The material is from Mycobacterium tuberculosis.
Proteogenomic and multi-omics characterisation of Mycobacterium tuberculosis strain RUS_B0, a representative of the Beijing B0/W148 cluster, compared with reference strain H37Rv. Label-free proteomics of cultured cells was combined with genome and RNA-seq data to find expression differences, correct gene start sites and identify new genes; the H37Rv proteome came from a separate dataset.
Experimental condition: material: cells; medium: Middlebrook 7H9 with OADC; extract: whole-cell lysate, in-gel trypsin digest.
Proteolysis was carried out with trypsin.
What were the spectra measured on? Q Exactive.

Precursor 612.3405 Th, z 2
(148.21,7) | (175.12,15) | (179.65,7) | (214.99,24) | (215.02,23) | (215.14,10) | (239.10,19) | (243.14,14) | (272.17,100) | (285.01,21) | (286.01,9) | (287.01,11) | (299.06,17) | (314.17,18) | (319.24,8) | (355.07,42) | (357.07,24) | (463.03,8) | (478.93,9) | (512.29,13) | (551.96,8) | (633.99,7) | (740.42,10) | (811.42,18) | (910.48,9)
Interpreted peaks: 314.17 -> b(3), 175.12 -> y(1), 243.14 -> b(2), 512.29 -> y(4), 215.14 -> a(2), 740.42 -> y(6)
Leading candidate: IEAVAIDTVHR
Chance of being right: 0.99
PTMs: none | Molecular formula: C53H90N16O17 | Monoisotopic mass: 1222.6670 Da | Backbone bonds with an ion: 5 of 10 | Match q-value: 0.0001 | Neutral mass: 1222.666 Da